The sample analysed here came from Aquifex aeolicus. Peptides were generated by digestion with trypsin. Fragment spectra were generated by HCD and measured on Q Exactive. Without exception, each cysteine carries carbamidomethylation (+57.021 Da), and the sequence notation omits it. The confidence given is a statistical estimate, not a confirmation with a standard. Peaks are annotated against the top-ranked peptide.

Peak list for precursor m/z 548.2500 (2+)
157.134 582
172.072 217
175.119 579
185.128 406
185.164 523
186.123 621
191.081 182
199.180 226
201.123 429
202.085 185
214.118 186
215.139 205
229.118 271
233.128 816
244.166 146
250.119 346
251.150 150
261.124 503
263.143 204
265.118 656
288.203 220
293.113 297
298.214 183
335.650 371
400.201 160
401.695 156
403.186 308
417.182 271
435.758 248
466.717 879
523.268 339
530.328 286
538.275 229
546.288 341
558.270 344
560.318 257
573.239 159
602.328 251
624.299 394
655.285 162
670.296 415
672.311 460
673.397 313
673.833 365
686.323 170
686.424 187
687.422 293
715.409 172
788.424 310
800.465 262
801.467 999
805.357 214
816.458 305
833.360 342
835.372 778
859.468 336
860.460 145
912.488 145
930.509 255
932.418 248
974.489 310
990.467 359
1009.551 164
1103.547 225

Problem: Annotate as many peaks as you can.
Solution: 263.143 -> y2 | 400.201 -> y3 | 229.118 -> y4++ | 558.270 -> y5 | 672.311 -> y6 | 835.372 -> y7 | 932.418 -> y8 | 466.717 -> y8++ | 261.124 -> b2 | 833.360 -> b7 | 417.182 -> b7++ | 655.285 -> y6-NH3 | 233.128 -> a2 | 805.357 -> a7 | 670.296 -> internal PYNTGH

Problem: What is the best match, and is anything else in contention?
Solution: YPYNTGHLM [0.99]

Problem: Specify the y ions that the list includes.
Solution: y2, y3, y4, y5, y6, y7 and y8.

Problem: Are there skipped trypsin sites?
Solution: No site was missed.

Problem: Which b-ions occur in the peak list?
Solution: b2 and b7.